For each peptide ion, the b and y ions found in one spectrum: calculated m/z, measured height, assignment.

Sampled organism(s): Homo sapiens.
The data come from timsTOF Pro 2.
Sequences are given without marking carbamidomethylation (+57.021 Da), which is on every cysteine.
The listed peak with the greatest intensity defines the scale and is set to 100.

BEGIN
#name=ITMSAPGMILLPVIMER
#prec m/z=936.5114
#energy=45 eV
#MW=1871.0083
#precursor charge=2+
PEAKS
215.14(64%) <b2>
346.18(45%) <b3>
433.21(42%) <b4>
435.20(34%) <y3>
504.25(100%) <b5>
548.29(39%) <y4>
647.35(19%) <y5>
658.32(26%) <b7>
744.41(64%) <y6>
789.36(36%) <b8>
857.49(28%) <y7>
902.45(41%) <b9>
970.58(82%) <y8>
1015.53(5%) <b10>
1083.66(56%) <y9>
1128.62(36%) <b11>
1214.70(15%) <y10>
1271.72(30%) <y11>
1368.77(60%) <y12>
END

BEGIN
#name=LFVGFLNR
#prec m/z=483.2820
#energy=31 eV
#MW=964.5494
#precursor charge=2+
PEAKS
261.16(6%) <b2>
289.16(7%) <y2>
360.23(8%) <b3>
402.25(10%) <y3>
417.25(11%) <b4>
549.31(18%) <y4>
606.34(100%) <y5>
705.40(53%) <y6>
852.47(31%) <y7>
END

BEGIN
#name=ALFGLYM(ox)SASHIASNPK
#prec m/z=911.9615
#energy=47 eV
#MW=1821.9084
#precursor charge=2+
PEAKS
332.20(63%) <b3>
389.22(100%) <b4>
445.24(47%) <y4>
516.28(57%) <y5>
629.36(78%) <y6>
665.37(88%) <b6>
766.42(51%) <y7>
812.40(61%) <b7>
853.45(57%) <y8>
924.49(90%) <y9>
1011.52(60%) <y10>
1158.56(59%) <y11>
1194.56(30%) <b11>
1321.62(97%) <y12>
1378.68(37%) <b13>
1434.70(9%) <y13>
END

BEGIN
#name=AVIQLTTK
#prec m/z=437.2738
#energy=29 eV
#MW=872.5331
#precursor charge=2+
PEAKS
248.16(26%) <y2>
349.21(25%) <y3>
412.26(23%) <b4>
462.29(63%) <y4>
525.34(6%) <b5>
590.35(72%) <y5>
703.43(100%) <y6>
802.50(15%) <y7>
END